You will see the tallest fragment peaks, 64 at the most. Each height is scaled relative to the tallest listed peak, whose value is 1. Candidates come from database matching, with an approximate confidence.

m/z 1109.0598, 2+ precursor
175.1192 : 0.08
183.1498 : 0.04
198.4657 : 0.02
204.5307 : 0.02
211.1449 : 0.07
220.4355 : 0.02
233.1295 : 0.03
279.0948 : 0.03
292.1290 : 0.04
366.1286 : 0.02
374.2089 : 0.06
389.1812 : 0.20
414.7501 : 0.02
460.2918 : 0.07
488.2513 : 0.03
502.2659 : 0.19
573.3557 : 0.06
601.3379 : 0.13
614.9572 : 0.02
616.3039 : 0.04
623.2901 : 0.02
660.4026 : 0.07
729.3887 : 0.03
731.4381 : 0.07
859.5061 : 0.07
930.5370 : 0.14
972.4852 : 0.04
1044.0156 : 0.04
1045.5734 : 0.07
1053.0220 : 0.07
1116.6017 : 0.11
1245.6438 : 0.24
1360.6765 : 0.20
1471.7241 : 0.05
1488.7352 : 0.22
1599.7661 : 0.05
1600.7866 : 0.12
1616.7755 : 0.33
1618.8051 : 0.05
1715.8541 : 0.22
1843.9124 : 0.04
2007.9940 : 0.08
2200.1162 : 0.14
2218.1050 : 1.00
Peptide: LPYQVQQDEADAQASLATIR (confidence 0.99)
Chemical formula: C95H153N27O34; Calculated monoisotopic mass: 2216.1073 Da; Share of listed intensity explained: 62%; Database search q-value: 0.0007; Protein: NH(3)-dependent NAD(+) synthetase (nadE, Q9HUP3); Order not shown by the fragments: L1-P2, S15-L16, A17-I19
Peak identities:
175.1192 : 0.08 y1
183.1498 : 0.04 a2
198.4657 : 0.02 n/a
204.5307 : 0.02 n/a
211.1449 : 0.07 b2
220.4355 : 0.02 n/a
233.1295 : 0.03 n/a
279.0948 : 0.03 n/a
292.1290 : 0.04 YQ internal
366.1286 : 0.02 n/a
374.2089 : 0.06 b3
389.1812 : 0.20 PYQ internal
414.7501 : 0.02 n/a
460.2918 : 0.07 y4
488.2513 : 0.03 PYQV internal
502.2659 : 0.19 b4
573.3557 : 0.06 n/a
601.3379 : 0.13 b5
614.9572 : 0.02 n/a
616.3039 : 0.04 n/a
623.2901 : 0.02 n/a
660.4026 : 0.07 y6
729.3887 : 0.03 b6
731.4381 : 0.07 y7
859.5061 : 0.07 y8
930.5370 : 0.14 y9
972.4852 : 0.04 b8
1044.0156 : 0.04 y19-NH3++
1045.5734 : 0.07 y10
1053.0220 : 0.07 n/a
1116.6017 : 0.11 y11
1245.6438 : 0.24 y12
1360.6765 : 0.20 y13
1471.7241 : 0.05 y14-NH3
1488.7352 : 0.22 y14
1599.7661 : 0.05 y15-NH3
1600.7866 : 0.12 n/a
1616.7755 : 0.33 y15
1618.8051 : 0.05 n/a
1715.8541 : 0.22 y16
1843.9124 : 0.04 y17
2007.9940 : 0.08 n/a
2200.1162 : 0.14 n/a
2218.1050 : 1.00 n/a

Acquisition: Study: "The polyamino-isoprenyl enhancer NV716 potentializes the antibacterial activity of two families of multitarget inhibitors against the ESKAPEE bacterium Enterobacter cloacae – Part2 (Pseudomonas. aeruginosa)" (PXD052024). Species: Pseudomonas aeruginosa BWHPSA046. Conditions of this sample: strain: PAO1; material: total cell lysate; extract: streptavidin enrichment of desthiobiotin-clicked proteins. Digestion protease: trypsin. Data were collected on Q Exactive Plus. Where isotope peaks gave a fragment's charge, it was converted to its singly charged m/z.